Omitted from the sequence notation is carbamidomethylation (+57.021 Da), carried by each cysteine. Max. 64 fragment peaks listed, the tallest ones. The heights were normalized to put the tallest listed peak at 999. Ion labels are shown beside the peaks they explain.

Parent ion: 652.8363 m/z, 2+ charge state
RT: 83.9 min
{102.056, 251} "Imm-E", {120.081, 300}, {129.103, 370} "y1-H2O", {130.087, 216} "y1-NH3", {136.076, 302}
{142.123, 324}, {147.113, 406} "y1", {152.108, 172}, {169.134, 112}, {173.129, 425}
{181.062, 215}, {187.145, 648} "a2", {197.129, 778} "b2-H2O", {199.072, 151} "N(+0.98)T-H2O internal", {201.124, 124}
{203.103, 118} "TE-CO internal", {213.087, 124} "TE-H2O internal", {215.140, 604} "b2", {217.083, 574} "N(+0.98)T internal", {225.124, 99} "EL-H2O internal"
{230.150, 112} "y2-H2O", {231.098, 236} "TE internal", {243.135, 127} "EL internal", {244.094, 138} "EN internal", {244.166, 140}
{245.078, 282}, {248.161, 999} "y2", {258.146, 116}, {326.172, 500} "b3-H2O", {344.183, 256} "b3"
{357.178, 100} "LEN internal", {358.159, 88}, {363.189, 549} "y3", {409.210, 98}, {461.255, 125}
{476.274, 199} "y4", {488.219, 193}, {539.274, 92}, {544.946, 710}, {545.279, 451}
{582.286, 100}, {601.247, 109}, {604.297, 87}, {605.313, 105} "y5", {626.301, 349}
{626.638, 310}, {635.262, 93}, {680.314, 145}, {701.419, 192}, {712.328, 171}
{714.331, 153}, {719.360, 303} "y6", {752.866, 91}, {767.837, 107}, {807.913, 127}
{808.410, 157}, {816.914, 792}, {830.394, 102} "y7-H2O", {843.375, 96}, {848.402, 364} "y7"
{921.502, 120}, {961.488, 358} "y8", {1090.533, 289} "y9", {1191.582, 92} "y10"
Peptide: LTELENELN(+0.98)TK [99%]
Modified residues: deamidation on N9 | Mass error: +5.6 ppm | Species: Homo sapiens | Stretches of unproven order: none

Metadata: organism=Homo sapiens. The digest was prepared with trypsin. Fragmentation by HCD.